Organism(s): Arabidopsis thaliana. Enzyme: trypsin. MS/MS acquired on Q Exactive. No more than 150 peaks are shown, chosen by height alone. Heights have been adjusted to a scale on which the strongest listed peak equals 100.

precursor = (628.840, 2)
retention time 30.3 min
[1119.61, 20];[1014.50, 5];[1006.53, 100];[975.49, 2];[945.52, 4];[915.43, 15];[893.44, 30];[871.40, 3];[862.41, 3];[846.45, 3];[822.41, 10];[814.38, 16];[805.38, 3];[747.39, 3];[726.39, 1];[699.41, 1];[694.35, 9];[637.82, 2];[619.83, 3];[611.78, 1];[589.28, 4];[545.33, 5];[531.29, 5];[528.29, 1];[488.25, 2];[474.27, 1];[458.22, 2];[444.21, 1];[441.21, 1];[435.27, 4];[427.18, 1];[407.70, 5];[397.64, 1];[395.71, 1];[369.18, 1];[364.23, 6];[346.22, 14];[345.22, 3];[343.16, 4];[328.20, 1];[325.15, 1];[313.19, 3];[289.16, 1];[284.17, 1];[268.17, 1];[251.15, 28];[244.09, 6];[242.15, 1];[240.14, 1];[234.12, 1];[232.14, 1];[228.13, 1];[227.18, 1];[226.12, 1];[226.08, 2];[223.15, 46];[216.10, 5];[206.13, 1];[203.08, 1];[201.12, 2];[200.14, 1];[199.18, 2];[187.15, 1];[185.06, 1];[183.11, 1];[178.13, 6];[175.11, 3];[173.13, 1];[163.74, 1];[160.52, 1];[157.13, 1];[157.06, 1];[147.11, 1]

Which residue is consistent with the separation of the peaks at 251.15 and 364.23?
The match is leucine or isoleucine (L/I): gap 113.08, residue mass 113.08.

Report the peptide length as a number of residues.
11 residues in total.

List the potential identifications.
HILAQYGELGR, probability 99%

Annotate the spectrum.
y2 = 232.14, y3 = 345.22, y4 = 474.27, y5 = 531.29, y6 = 694.35, y7 = 822.41, y8 = 893.44, y9 = 1006.53, y10 = 1119.61, b2 = 251.15, b3 = 364.23, b4 = 435.27, b6 = 726.39, y3-NH3 = 328.20, y7-NH3 = 805.38, b3-H2O = 346.22, a2 = 223.15, prec-H2O++ = 619.83, int(IL-CO) = 199.18, int(IL) = 227.18, int(LAQ) = 313.19